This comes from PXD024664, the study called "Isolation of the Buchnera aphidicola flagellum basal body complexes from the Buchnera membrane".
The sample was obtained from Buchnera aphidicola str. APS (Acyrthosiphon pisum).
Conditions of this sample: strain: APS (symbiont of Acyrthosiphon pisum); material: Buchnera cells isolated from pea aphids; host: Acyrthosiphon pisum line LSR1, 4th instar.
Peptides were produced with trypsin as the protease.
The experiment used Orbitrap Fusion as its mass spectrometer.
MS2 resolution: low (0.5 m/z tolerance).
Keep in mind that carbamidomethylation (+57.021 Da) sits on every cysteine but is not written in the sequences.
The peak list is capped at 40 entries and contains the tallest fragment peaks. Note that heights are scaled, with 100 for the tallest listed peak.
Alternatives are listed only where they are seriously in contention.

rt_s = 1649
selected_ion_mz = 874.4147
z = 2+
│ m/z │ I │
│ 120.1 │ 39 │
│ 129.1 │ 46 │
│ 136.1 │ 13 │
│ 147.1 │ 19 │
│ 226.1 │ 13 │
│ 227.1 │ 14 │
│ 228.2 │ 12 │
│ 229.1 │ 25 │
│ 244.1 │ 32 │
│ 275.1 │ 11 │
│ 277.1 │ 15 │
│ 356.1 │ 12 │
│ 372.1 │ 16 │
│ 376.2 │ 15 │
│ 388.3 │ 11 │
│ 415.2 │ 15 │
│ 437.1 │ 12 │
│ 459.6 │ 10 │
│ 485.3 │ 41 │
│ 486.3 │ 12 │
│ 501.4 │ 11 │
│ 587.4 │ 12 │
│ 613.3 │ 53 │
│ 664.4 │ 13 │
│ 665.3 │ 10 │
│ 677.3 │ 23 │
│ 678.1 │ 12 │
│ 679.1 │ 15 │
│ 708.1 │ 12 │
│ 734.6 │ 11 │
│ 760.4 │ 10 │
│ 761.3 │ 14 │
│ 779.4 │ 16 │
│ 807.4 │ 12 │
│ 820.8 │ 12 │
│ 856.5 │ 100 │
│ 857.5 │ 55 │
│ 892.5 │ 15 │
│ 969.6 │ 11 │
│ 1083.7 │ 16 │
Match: LDFECNIPEEEKPK
Posterior probability: 0.99
Lower-ranked matches: none close
Monoisotopic mass: 1746.8135 Da | Stretches of unproven order: L1-D2, E4-C5, P8-E10
Ions assigned: 856.5 = y7, 857.5 = y7 iso1, 613.3 = y5-NH3 or y10-H2O^2, 129.1 = y1-H2O, 485.3 = y8^2, 120.1 = F immonium, 244.1 = y2, 229.1 = b2, 147.1 = y1, 779.4 = b6, 372.1 = y3, 1083.7 = y9, 892.5 = b7, 376.2 = b3, 227.1 = y2-NH3, 761.3 = b6-H2O, 226.1 = y2-H2O, 501.4 = y4, 969.6 = y8, 760.4 = y12^2